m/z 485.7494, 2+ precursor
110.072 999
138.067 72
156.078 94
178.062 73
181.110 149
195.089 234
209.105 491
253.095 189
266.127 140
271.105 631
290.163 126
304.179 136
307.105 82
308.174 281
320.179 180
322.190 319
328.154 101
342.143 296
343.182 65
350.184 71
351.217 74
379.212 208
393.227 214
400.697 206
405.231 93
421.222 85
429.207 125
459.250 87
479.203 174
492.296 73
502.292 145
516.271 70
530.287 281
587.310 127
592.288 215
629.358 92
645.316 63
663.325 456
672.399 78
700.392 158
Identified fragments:
- Imm-H, 110.072
- int. HA-CO, 181.110
- int. GH, 195.089
- int. HA, 209.105
- y2-H2O, 253.095
- int. GHA, 266.127
- y2, 271.105
- b3-H2O, 290.163
- b3, 308.174
- int. HAL, 322.190
- y3, 342.143
- a4, 351.217
- b4, 379.212
- int. ALHA, 393.227
- y7^2, 400.697
- y8^2, 429.207
- int. HALH, 459.250
- y4, 479.203
- b5, 492.296
- y5, 592.288
- b6, 629.358
- y6-H2O, 645.316
- y6, 663.325
- a7, 672.399
- b7, 700.392
First choice: IGHALHAHD, 0.99
Monoisotopic mass: 969.4781 Da
Error: +6.4 ppm
Explained intensity: 78%
Bond coverage: 7 of 8
Protein match: Phytanoyl-CoA dioxygenase domain-containing protein 1 (PHYHD1, Q5SRE7)
Residues: 103-111
Precursor neutral mass: 969.484 Da
Order not shown by the fragments: H8-D9

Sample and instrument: The sample derives from Homo sapiens. Fragmentation technique: HCD.